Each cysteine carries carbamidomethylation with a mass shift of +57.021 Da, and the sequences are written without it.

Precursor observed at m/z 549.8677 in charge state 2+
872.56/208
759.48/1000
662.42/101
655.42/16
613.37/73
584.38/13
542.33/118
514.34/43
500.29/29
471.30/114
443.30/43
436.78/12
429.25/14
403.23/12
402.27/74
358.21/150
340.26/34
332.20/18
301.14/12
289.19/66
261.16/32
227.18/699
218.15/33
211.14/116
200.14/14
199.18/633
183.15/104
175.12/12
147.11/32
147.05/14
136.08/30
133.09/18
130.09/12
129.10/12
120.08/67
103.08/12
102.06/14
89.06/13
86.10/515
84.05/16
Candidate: LLLPLFLAAK
Confidence: near certain
Lower-ranked matches: none close
Mods: none
Formula: C56H95N11O11
Theoretical neutral mass: 1097.7213 Da
Share of listed intensity explained: 93%
Bonds covered: 7 of 9
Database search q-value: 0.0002
Protein match: Short-chain dehydrogenase/reductase 3 (SMACR_00403, A0A8S8ZT42)
Position in protein: 31-40
Taxon: Sordaria macrospora
Observed mass: 1097.721 Da
Assigned peaks: 759.48 [y(7)]; 227.18 [b(2)]; 199.18 [a(2)]; 86.10 [immonium L/I]; 872.56 [y(8)]; 358.21 [internal PLF]; 542.33 [internal PLFLA]; 211.14 [internal LP]; 471.30 [internal LPLF]; 183.15 [internal LP-CO]; 662.42 [y(6)]; 402.27 [y(4)]; 613.37 [internal PLFLAA]; 120.08 [immonium F]; 289.19 [y(3)]; 340.26 [b(3)]; 218.15 [y(2)]; 147.11 [y(1)]; 261.16 [internal LF]; 332.20 [internal FLA]; 200.14 [y(2)-H2O]; 436.78 [y(8)^2]; 129.10 [y(1)-H2O]; 130.09 [y(1)-NH3]

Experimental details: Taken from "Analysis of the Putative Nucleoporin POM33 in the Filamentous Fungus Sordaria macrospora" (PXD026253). Sample source (organism): Sordaria macrospora. Sample details: material: mycelium; medium: biomalt maize medium (BMM), liquid; time: 3 days growth; extract: anti-TagRFP-T pulldown, in-gel tryptic digest. The proteins had been digested by trypsin. The data come from Q Exactive HF. Processing: isotope clusters collapsed and converted to charge 1; other peaks left as measured.